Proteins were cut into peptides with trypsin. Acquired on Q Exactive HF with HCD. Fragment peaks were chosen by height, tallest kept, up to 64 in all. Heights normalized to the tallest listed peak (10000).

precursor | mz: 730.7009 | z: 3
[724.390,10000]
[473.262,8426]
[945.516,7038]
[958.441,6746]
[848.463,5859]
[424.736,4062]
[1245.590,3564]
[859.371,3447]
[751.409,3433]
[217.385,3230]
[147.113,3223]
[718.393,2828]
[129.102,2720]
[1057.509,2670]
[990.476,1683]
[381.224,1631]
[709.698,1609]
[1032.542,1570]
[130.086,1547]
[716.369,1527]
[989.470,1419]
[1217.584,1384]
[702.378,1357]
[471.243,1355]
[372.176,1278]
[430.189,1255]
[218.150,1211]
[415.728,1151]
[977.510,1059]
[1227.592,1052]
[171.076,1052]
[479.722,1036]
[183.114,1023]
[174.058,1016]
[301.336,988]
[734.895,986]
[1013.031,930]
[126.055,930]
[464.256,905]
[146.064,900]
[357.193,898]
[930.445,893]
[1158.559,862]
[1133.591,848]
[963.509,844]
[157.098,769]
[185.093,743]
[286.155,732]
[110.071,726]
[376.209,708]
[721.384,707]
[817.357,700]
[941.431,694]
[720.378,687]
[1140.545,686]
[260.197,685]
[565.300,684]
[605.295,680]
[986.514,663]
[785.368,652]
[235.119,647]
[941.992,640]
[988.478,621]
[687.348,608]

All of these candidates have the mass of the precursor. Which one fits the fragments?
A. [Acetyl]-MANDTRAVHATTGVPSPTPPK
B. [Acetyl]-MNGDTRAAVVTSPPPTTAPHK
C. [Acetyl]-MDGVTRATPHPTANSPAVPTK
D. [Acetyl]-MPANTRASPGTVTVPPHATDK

Best fit: B

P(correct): 99%
Matched peaks: {"473.262": "y9^2", "945.516": "y9", "958.441": "b9", "848.463": "y8", "424.736": "y8^2", "1245.590": "b12", "859.371": "b8", "751.409": "y7", "147.113": "y1", "129.102": "y1-H2O", "1057.509": "b10", "381.224": "y3", "1032.542": "y10", "130.086": "y1-NH3", "430.189": "b8^2", "415.728": "y8-H2O^2", "479.722": "b9^2", "174.058": "b1", "464.256": "y9-H2O^2", "146.064": "a1", "930.445": "a9", "1158.559": "b11", "1133.591": "y11", "157.098": "internal-SP-CO", "185.093": "internal-SP", "110.071": "imm. H", "376.209": "y7^2", "1140.545": "b11-H2O", "565.300": "internal-PPPTTA", "235.119": "internal-PH"}